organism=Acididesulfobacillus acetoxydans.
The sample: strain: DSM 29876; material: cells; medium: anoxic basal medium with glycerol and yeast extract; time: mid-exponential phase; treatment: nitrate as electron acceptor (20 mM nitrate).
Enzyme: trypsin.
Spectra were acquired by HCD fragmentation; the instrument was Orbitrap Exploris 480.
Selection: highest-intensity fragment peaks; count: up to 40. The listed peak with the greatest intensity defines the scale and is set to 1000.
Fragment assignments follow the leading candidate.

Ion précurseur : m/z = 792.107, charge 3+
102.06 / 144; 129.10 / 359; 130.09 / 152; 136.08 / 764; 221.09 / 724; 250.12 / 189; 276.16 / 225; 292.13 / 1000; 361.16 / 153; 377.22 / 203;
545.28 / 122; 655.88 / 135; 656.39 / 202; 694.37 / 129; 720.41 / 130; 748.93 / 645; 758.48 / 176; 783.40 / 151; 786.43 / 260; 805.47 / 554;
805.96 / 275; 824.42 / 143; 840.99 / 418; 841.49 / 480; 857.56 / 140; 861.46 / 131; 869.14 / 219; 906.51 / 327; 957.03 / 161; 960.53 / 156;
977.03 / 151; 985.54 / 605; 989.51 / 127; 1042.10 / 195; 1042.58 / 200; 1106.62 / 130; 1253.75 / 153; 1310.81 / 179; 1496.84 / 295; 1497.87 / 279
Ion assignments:
mz,ion
102.06,Imm-E
129.10,y1-H2O
130.09,y1-NH3
136.08,Imm-Y
221.09,b2
276.16,y2
292.13,b3
361.16,int(GTMA)
545.28,b6-H2O
655.88,y12 2+
720.41,y13 2+
748.93,y14 2+
758.48,y6
786.43,precursor-NH3 3+
805.47,y15 2+
840.99,y16 2+
841.49,y16 2+ isotope
857.56,y7
906.51,y17 2+
957.03,y18 2+
977.03,y19-NH3 2+
985.54,y19 2+
1042.10,y20 2+
1253.75,y11
1496.84,y14
Match: YGALGTMAIGEGGPELVKQLLEK
Estimated confidence: fairly high
Runners-up: none close
Mods: none
Cleavages seen: 14 of 22
Source protein: 3-isopropylmalate dehydratase (DEACI_0558, A0A8S0XX40)
Residues the ladder does not order: Y1-G2, G13-L16, K18-L21, E22-K23